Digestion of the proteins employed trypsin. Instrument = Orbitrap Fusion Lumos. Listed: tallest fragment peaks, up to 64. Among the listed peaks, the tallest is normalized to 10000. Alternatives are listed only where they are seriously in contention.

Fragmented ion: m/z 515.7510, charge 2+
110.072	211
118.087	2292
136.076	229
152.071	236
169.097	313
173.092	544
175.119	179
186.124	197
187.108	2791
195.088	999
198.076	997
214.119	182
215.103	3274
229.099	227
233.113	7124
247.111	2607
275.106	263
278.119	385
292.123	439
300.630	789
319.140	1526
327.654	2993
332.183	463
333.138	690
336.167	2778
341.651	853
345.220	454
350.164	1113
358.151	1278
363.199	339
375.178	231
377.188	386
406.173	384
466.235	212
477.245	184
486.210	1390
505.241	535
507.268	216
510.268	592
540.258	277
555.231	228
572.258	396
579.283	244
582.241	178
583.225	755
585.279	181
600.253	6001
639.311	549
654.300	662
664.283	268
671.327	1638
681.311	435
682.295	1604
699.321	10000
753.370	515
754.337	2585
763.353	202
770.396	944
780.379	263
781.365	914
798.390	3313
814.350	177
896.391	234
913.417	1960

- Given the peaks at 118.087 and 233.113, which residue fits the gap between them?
  That is a gap of 115.026, so it matches aspartate (D) (residue mass 115.027).

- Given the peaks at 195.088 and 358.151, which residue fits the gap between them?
  Measured gap 163.063 versus residue mass 163.063: a match to tyrosine (Y).

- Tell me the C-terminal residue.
  The residue is valine (V).

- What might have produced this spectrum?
    GHYQNVVDV (0.99)

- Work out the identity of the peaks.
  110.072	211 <H immonium>
118.087	2292 <y1+>
136.076	229 <Y immonium>
152.071	236 <n/a>
169.097	313 <n/a>
173.092	544 <n/a>
175.119	179 <n/a>
186.124	197 <int. NV-CO>
187.108	2791 <n/a>
195.088	999 <b2+>
198.076	997 <n/a>
214.119	182 <int. NV>
215.103	3274 <y2-H2O+>
229.099	227 <n/a>
233.113	7124 <y2+>
247.111	2607 <n/a>
275.106	263 <n/a>
278.119	385 <n/a>
292.123	439 <n/a>
300.630	789 <b5++>
319.140	1526 <n/a>
327.654	2993 <n/a>
332.183	463 <y3+>
333.138	690 <n/a>
336.167	2778 <n/a>
341.651	853 <b6-NH3++>
345.220	454 <n/a>
350.164	1113 <b6++>
358.151	1278 <b3+>
363.199	339 <n/a>
375.178	231 <n/a>
377.188	386 <n/a>
406.173	384 <int. YQN>
466.235	212 <n/a>
477.245	184 <n/a>
486.210	1390 <b4+>
505.241	535 <int. YQNV>
507.268	216 <n/a>
510.268	592 <n/a>
540.258	277 <n/a>
555.231	228 <n/a>
572.258	396 <a5+>
579.283	244 <n/a>
582.241	178 <b5-H2O+>
583.225	755 <b5-NH3+>
585.279	181 <n/a>
600.253	6001 <b5+>
639.311	549 <n/a>
654.300	662 <n/a>
664.283	268 <n/a>
671.327	1638 <a6+>
681.311	435 <b6-H2O+>
682.295	1604 <b6-NH3+>
699.321	10000 <b6+>
753.370	515 <n/a>
754.337	2585 <n/a>
763.353	202 <n/a>
770.396	944 <a7+>
780.379	263 <b7-H2O+>
781.365	914 <b7-NH3+>
798.390	3313 <b7+>
814.350	177 <n/a>
896.391	234 <b8-NH3+>
913.417	1960 <b8+>

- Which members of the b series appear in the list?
  b2, b3, b4, b5, b6, b7 and b8.

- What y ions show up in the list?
  y1, y2 and y3.

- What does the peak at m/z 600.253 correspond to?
  The ion observed at m/z 600.253 is b5+. It represents the first 5 residues (GHYQN), charge 1+.

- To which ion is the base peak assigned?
  m/z 699.321 is b6+: the first 6 residues (GHYQNV), charge 1+.